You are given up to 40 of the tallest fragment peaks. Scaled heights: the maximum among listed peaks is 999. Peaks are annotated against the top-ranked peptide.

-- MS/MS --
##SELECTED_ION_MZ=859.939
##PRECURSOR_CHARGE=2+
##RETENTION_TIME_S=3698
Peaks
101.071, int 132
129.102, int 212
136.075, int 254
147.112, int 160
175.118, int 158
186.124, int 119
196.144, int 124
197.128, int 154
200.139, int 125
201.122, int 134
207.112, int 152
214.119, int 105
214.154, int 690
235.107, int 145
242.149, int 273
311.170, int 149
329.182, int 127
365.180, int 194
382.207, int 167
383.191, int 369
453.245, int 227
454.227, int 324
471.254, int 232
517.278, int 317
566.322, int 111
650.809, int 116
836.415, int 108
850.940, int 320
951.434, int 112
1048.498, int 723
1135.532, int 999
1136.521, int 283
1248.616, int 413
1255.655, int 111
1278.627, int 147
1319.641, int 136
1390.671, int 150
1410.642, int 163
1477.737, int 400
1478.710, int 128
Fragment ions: {"a1": 101.071, "y1-H2O": 129.102, "y1": 147.112, "IS internal": 201.122, "a2": 214.154, "b2": 242.149, "b3-H2O": 311.170, "b3": 329.182, "b4-H2O": 382.207, "b4-NH3": 383.191, "b5-H2O": 453.245, "b5-NH3": 454.227, "b5": 471.254, "b6-H2O": 566.322, "y7": 836.415, "prec-H2O++": 850.940, "y8": 951.434, "y9": 1048.498, "y10": 1135.532, "y11": 1248.616, "y12": 1319.641, "y13": 1390.671, "y14": 1477.737}
Sequence: QISAAISPDQNTQAFK - 99%
Mods: none
Elemental formula: C74H119N21O26
Theoretical neutral mass: 1717.8635 Da
Matched intensity: 70%
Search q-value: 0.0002
Measured neutral mass: 1717.863 Da

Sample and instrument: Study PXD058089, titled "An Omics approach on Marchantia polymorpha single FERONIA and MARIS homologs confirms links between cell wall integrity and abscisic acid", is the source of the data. Sample origin: Marchantia polymorpha. The sample: run type: fraction series; material: thallus with rhizoids; pooled conditions: Tak-1, Tak-2, Mpfer-1, Mpmri-1; extract: strong cation exchange fractionation; fraction: SCX fraction 5. Cleavage enzyme: trypsin. Instrument and fragmentation method: Q Exactive Plus, HCD.